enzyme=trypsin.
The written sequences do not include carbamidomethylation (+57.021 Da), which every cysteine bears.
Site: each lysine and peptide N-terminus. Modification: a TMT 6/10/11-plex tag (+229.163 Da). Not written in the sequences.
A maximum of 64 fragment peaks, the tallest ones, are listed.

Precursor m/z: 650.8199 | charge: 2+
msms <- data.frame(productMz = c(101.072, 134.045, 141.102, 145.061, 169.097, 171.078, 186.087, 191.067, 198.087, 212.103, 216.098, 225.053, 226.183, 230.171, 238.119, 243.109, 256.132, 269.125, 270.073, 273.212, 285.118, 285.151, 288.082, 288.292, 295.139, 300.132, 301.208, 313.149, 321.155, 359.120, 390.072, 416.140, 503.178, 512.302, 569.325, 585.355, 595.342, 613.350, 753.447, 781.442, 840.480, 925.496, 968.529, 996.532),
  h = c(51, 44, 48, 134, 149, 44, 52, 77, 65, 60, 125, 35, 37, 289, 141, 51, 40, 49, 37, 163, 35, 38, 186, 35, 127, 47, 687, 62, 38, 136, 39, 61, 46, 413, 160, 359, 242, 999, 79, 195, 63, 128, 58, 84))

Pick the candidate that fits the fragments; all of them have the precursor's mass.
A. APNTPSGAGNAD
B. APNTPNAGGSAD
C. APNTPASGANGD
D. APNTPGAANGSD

C - APNTPASGANGD.

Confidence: very high, 99%
Peak annotations: 134.05 is y1, 141.10 is internal PA-28, 145.06 is internal SG, 169.10 is internal PA, 186.09 is internal AN, 191.07 is y2, 198.09 is internal NT-18, 212.10 is internal PN, 216.10 is internal NT, 230.17 is tag ion, 243.11 is internal GAN, 273.21 is a1, 288.08 is y3-17, 295.14 is internal PNT-18, 300.13 is internal GANG, 301.21 is b1, 313.15 is internal PNT, 359.12 is y4-17, 416.14 is y5-17, 503.18 is y6-17, 512.30 is b3, 585.36 is a4, 595.34 is b4-18, 613.35 is b4, 753.45 is a6, 781.44 is b6, 925.50 is b8, 996.53 is b9